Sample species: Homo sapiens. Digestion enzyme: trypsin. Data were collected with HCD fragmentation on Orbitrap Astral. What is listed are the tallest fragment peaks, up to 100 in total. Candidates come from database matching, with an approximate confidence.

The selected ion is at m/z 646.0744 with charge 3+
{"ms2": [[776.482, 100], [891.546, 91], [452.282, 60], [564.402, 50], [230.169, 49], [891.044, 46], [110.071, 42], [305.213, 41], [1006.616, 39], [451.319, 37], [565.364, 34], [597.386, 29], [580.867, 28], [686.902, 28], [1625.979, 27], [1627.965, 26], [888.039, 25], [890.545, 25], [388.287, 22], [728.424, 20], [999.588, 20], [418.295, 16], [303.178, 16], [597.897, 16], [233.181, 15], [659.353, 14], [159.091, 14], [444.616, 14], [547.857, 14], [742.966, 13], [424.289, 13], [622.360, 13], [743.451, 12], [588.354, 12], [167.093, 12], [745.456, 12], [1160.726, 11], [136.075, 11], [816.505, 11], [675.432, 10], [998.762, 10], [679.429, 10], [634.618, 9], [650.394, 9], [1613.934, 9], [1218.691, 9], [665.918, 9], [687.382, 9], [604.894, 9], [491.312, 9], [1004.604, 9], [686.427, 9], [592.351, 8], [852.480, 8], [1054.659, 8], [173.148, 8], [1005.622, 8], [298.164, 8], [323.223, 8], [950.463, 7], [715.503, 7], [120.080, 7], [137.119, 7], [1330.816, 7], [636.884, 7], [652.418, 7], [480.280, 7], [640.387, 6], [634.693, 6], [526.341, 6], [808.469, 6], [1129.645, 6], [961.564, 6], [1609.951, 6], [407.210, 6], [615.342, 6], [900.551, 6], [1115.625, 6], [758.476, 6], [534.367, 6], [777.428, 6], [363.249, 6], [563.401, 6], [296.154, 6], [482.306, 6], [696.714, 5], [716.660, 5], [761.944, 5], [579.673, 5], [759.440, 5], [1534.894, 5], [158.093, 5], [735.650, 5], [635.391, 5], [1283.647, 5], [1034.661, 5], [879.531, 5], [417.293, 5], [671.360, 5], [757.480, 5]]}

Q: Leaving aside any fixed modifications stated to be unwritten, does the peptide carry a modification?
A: Yes. On the peptide: a TMTpro tag on the N-terminus, a TMTpro tag on K4 and a TMTpro tag on K8.

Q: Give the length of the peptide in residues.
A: 8 residues in total.

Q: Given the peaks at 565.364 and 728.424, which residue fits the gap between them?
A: The match is tyrosine (Y): gap 163.060, residue mass 163.063.

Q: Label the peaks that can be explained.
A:
120.080	immonium F
136.075	immonium Y
305.213	cleaved tag
424.289	a1
451.319	y1
452.282	b1
564.402	y2
565.364	b2
580.867	b4²⁺
604.894	y5²⁺
679.429	y3
686.427	y6²⁺
686.902	b6²⁺
728.424	b3
742.966	y7²⁺
743.451	b7²⁺
758.476	y4-H2O
776.482	y4
1160.726	b4

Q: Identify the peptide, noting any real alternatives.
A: [TMTpro]-FIYK[TMTpro]PDLK[TMTpro] (99%)

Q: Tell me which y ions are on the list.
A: y1, y2, y3, y4, y5, y6 and y7.

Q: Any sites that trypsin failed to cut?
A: None.

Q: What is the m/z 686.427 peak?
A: m/z 686.427 corresponds to y6²⁺, i.e. the last 6 residues (YKPDLK), charge 2+.

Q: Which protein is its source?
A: Fibrillin-1 (FBN1, P35555), residues 796 to 803.